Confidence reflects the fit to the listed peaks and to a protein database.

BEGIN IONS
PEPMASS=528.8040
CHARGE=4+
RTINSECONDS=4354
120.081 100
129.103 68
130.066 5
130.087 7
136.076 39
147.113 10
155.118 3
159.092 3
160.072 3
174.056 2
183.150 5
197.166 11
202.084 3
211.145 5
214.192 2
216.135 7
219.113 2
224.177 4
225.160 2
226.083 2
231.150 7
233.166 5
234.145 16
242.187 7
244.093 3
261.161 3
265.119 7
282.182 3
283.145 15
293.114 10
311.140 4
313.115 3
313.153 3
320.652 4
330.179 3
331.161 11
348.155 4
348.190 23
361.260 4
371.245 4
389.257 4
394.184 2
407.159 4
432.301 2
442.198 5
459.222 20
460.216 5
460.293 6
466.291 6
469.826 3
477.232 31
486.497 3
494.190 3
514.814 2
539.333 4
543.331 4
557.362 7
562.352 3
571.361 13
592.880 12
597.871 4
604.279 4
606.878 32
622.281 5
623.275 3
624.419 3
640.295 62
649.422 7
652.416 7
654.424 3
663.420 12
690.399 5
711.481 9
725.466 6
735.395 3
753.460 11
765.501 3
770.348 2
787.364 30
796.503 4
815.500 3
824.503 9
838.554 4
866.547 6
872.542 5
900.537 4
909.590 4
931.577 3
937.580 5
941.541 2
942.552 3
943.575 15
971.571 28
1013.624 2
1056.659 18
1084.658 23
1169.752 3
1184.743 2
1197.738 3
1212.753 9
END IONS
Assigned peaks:
147.113	y1 +K
234.145	y2 +S
348.190	y3 +N
477.232	y4 +E
640.295	y5 +Y
320.652	y5²⁺
787.364	y6 +F
394.184	y6²⁺
242.187	b2 +KI
389.257	b3 +F
460.293	b4 +A
931.577	b8
466.291	b8²⁺
514.814	b9²⁺ +P
571.361	b10²⁺ +L
1212.753	b11 +A
606.878	b11²⁺
663.420	b12²⁺ +L
129.103	y1-H2O
130.087	y1-NH3
216.135	y2-H2O
330.179	y3-H2O
331.161	y3-NH3
459.222	y4-H2O
622.281	y5-H2O
623.275	y5-NH3
224.177	b2-H2O
225.160	b2-NH3
371.245	b3-H2O
543.331	b5-H2O
562.352	b10-H2O²⁺
597.871	b11-H2O²⁺
214.192	a2
361.260	a3
432.301	a4
183.150	int(PL-CO)
202.084	int(NS)
211.145	int(PL)
219.113	int(FA)
226.083	int(EN-H2O)
233.166	int(IF-CO)
244.093	int(EN)
261.161	int(IF)
265.119	int(YE-CO)
282.182	int(PLA)
283.145	int(FY-CO)
293.114	int(YE)
311.140	int(FY)
407.159	int(YEN)
494.190	int(YENS)
120.081	immonium F
136.076	immonium Y
Peptide candidates: {"KIFATLTRPLALFYENSK": "99%"}
Mods: none
Monoisotopic mass: 2111.1779 Da
Precursor error: +4.2 ppm
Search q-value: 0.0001
Protein's organism: Homo sapiens

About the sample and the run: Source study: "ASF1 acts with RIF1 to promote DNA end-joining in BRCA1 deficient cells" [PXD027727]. Organism: Homo sapiens. Sample conditions: strain: HEK293T; material: cells; genotype: SFB tag knock-in at endogenous RIF1 N-terminus; treatment: bait: SFB-RIF1; extract: chromatin fraction, tandem affinity purification. Protease for the digest: trypsin. Spectra were acquired by HCD fragmentation; the instrument was Q Exactive HF.